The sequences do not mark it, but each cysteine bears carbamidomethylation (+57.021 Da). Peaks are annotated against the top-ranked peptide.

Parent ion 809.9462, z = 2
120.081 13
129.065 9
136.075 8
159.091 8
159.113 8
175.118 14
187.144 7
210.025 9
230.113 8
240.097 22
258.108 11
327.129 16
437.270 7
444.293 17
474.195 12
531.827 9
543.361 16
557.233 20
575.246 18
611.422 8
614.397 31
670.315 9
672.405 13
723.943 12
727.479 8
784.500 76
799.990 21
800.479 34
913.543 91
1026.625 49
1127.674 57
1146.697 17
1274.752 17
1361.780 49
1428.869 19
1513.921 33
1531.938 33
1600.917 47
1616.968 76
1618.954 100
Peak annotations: 175.12 y1 +R, 444.29 y4 +GVI, 543.36 y5 +V, 614.40 y6 +A, 727.48 y7 +L, 784.50 y8 +G, 913.54 y9 +E, 1026.63 y10 +I, 1127.67 y11 +T, 1274.75 y12 +F, 1361.78 y13 +S, 258.11 b2 +EQ, 240.10 b2-H2O, 327.13 b3-H2O, 474.20 b4-H2O, 575.25 b5-H2O, 230.11 a2, 120.08 imm(F)
Peptide call: EQSFTIEGLAVGVIR
ID confidence: 99%
PTMs: none; Monoisotopic mass: 1617.8726 Da; Mass error: +3.2 ppm; Bond coverage: 11 of 14; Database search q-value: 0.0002; Measured neutral mass: 1617.878 Da; Order taken from the database: E1-Q2, G12-I14

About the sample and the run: The sample was digested using trypsin. The instrument was Q Exactive Plus.